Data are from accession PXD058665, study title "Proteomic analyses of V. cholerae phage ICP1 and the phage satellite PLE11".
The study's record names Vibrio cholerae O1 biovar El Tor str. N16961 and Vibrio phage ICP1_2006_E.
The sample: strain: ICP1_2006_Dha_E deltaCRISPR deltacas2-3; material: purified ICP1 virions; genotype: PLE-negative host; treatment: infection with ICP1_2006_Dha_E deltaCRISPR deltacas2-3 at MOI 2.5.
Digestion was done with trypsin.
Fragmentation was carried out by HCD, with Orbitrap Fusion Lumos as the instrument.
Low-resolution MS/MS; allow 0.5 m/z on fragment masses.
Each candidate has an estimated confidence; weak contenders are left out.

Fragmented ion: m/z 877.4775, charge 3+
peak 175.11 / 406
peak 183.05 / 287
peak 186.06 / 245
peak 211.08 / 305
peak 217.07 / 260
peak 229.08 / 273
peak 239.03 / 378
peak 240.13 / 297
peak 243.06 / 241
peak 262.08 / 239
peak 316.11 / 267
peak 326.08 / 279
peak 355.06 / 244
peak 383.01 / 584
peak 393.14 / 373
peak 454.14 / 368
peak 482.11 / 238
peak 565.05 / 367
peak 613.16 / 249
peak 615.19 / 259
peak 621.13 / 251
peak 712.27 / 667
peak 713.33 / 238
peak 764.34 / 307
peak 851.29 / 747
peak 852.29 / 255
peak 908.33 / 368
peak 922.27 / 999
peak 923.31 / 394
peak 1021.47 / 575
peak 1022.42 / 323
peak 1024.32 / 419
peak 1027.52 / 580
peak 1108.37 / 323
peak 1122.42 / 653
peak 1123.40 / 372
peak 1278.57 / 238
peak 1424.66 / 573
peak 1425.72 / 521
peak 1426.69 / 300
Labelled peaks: 175.11 -> y1 +R, 393.14 -> y3 +AF, 262.08 -> y4++ +E, 621.13 -> y5 +V, 764.34 -> y6 +E(me), 851.29 -> y7 +S, 922.27 -> y8 +A, 1021.47 -> y9 +V, 1122.42 -> y10 +T, 1278.57 -> y12 +GV, 186.06 -> b3++ +KEI, 243.06 -> b4++ +I, 613.16 -> b5 +E, 712.27 -> b6 +V, 1027.52 -> b9 +PFA, 713.33 -> b6 M+1, 852.29 -> y7 M+1, 923.31 -> y8 M+1, 1022.42 -> y9 M+1, 1123.40 -> y10 M+1
Top hit: KEIIEVPFAPLDGVTVASE(me)VEAFR
Estimated confidence: moderate, 75%
Runners-up: KEIIEVPFAPLDGVTVASEVE(me)AFR - very low, 15%
Too few site-determining ions to place the modification firmly.
Protein: Putative major head protein (ORF122, F1D1E5)